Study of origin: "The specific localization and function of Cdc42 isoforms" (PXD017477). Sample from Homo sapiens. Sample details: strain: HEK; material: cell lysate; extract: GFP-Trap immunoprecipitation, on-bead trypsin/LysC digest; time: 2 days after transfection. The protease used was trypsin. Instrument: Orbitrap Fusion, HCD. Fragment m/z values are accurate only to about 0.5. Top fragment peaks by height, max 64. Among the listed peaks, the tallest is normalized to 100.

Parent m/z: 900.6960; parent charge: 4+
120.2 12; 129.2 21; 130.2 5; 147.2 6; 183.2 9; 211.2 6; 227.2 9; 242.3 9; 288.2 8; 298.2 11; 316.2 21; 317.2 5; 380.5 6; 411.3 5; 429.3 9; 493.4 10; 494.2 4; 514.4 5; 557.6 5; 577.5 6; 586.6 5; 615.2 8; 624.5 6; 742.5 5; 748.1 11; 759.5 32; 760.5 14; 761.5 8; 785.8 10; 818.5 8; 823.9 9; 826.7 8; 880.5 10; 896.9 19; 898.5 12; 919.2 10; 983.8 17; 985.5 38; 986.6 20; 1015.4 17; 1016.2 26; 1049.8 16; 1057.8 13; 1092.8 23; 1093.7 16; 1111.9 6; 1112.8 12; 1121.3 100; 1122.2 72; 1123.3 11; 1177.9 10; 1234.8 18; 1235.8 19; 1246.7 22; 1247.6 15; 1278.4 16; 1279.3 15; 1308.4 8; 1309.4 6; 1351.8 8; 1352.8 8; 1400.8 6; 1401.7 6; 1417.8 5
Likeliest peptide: EWIKPIMFSGGIGSMEADHISKEAPEPGMEVVK [90%]
Modifications: none | Chemical formula: C160H251N39O49S3 | Theoretical neutral mass: 3598.7510 Da | Precursor mass error: +1.1 ppm | Explained intensity: 60% | Cleavages seen: 15 of 32 | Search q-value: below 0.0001 | Observed mass: 3598.755 Da
Peak identities: imm F at 120.2, y1-H2O at 129.2, y1 at 147.2, a2 at 288.2, b2-H2O at 298.2, b2 at 316.2, y7++ at 380.5, b3-H2O at 411.3, b3 at 429.3, y9++ at 493.4, y21+++ at 748.1, y7 at 759.5, y7 iso1 at 760.5, y22+++ at 785.8, b7-H2O at 880.5, b7 at 898.5, y17++ at 919.2, y18++ at 983.8, y9 at 985.5, y9 iso1 at 986.6, y29+++ at 1015.4, y20++ at 1092.8, y21++ at 1121.3, y22++ at 1177.9, y24++ at 1234.8, b11 at 1246.7, b11 iso1 at 1247.6, y25++ at 1278.4, b24++ at 1308.4, y26++ at 1351.8, y13 at 1400.8, y13 iso1 at 1401.7